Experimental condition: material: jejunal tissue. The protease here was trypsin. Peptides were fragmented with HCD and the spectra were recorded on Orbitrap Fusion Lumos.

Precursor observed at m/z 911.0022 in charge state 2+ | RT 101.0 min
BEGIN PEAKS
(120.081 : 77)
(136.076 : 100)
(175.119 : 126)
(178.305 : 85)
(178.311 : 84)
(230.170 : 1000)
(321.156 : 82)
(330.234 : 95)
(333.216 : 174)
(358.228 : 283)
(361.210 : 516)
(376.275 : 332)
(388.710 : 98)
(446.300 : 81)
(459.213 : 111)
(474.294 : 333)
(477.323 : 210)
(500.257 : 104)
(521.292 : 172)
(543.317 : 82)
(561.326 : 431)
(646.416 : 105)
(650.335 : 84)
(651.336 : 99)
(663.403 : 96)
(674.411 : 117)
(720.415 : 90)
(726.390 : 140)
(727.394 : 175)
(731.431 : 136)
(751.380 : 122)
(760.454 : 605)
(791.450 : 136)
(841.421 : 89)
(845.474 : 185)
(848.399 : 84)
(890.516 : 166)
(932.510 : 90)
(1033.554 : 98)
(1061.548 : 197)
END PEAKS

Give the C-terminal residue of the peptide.
K, that is, lysine.

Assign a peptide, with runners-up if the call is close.
1) (+229.16)-MLSLGNSEPWTK(+229.16)	99%

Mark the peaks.
cleaved tag at 230.170; a1 at 333.216; b1 at 361.210; y1 at 376.275; a2 at 446.300; b2 at 474.294; y2 at 477.323; b3-H2O at 543.317; b3 at 561.326; a4 at 646.416; y3 at 663.403; b4 at 674.411; b5 at 731.431; y4 at 760.454; b6 at 845.474; b7 at 932.510; a8 at 1033.554; b8 at 1061.548

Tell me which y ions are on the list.
y1, y2, y3 and y4.